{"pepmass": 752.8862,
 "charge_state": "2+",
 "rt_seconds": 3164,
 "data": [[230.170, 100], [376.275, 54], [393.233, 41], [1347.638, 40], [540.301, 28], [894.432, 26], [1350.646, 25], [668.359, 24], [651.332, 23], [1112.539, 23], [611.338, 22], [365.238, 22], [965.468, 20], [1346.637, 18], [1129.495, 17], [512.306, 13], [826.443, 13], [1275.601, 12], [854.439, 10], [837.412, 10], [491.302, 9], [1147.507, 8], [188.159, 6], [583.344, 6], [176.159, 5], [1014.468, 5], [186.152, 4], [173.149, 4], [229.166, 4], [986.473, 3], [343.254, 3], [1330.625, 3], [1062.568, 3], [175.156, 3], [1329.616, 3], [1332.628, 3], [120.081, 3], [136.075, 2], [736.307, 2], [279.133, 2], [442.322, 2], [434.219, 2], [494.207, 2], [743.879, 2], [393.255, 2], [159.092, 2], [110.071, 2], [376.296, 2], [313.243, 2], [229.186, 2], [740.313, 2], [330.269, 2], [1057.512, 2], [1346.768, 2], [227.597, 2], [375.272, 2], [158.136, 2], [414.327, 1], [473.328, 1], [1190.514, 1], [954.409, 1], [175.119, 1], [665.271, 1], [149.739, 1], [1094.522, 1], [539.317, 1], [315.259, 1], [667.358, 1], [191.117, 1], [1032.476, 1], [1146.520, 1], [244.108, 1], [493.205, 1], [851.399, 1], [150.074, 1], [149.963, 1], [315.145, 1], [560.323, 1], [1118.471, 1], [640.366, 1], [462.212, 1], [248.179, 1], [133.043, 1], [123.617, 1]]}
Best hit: [+229.1629]-YFAGWC[+57.0215]DK[+229.1629] (very high)
Mods: a TMT 6/10/11-plex tag on the N-terminus, carbamidomethylation on C6 and a TMT 6/10/11-plex tag on K8
Molecular formula: C65[13C]8H103N13[15N]2O17S
Theoretical neutral mass: 1503.7586 Da
Error: -0.5 ppm
Intensity explained: 71%
Cleavages seen: 7 of 7
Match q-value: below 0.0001
Stretches of unproven order: none
Identified fragments: 120.08 [immonium F], 133.04 [immonium C(cam)], 136.08 [immonium Y], 159.09 [immonium W], 230.17 [whole tag], 244.11 [internal-GW], 315.15 [internal-AGW], 365.24 [a1], 376.28 [y1], 393.23 [b1], 462.21 [internal-FAGW], 491.30 [y2], 512.31 [a2], 540.30 [b2], 583.34 [a3], 611.34 [b3], 640.37 [a4], 651.33 [y3], 668.36 [b4], 743.88 [p-H2O++], 826.44 [a5], 837.41 [y4], 854.44 [b5], 894.43 [y5], 965.47 [y6], 986.47 [a6], 1014.47 [b6], 1094.52 [y7-H2O], 1112.54 [y7], 1129.50 [b7]

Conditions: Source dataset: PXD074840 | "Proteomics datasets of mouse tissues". The sample is from Mus musculus. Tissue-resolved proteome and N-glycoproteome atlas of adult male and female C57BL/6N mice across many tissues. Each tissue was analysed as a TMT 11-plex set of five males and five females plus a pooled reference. Sample details: strain: C57BL/6N; sex: male and female mixed in TMT set. The peptides come from proteins digested with trypsin. Instrument and fragmentation method: Orbitrap Exploris 240, HCD.